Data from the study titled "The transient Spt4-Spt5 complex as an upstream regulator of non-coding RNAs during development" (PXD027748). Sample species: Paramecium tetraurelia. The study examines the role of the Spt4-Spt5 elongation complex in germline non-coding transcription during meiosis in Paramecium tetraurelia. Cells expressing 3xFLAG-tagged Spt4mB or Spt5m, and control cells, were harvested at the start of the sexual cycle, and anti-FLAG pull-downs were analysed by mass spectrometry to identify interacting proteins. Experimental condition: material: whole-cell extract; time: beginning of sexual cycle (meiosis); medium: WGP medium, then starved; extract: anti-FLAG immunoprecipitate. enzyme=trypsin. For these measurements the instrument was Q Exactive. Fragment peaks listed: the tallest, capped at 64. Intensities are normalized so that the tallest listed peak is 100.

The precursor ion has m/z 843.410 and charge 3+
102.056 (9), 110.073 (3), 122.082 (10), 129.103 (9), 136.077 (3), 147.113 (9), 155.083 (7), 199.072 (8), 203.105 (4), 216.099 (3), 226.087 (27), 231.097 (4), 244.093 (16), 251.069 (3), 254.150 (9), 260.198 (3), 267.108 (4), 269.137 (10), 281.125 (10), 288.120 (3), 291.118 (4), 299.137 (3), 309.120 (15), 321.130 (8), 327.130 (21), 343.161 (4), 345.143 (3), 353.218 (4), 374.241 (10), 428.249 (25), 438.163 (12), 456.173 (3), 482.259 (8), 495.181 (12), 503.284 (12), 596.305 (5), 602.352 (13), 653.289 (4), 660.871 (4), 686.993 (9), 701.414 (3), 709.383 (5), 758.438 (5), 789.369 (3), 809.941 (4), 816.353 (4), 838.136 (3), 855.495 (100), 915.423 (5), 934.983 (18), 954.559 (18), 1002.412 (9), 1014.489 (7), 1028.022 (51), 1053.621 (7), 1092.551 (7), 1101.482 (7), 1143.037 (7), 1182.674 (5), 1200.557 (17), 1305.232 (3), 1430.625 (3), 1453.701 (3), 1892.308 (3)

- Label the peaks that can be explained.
  147.113 = y1, 260.198 = y2, 374.241 = y3, 503.284 = y4, 602.352 = y5, 701.414 = y6, 758.438 = y7, 855.495 = y8, 428.249 = y8^2, 954.559 = y9, 1053.621 = y10, 1182.674 = y11, 809.941 = y15^2, 934.983 = y17^2, 1028.022 = y19^2, 1092.551 = y20^2, 244.093 = b2, 345.143 = b3, 129.103 = y1-H2O, 327.130 = b3-H2O, 456.173 = b4-H2O, 102.056 = a1, 216.099 = a2, 155.083 = PG internal, 203.105 = TE-CO internal, 231.097 = TE internal, 254.150 = VPG internal, 267.108 = EH internal, 288.120 = TEG internal, 343.161 = VEN internal, 353.218 = VVPG internal, 482.259 = PGVVE internal, 596.305 = PGVVEN internal, 110.073 = imm. H, 136.077 = imm. Y

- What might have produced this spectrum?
  ENTEGEYSGLEHEVVPGVVENLK
Match probability: 99%

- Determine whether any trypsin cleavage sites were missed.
  No site was missed.

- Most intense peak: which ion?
  The peak at m/z 855.495 is the ion y8, which here means the last 8 residues (PGVVENLK), charge 1+.

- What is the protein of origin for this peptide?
  Isopropylmalate dehydrogenase-like domain-containing protein (GSPATT00025896001, A0EE35), residues 134 to 156.

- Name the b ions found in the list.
  b2 and b3.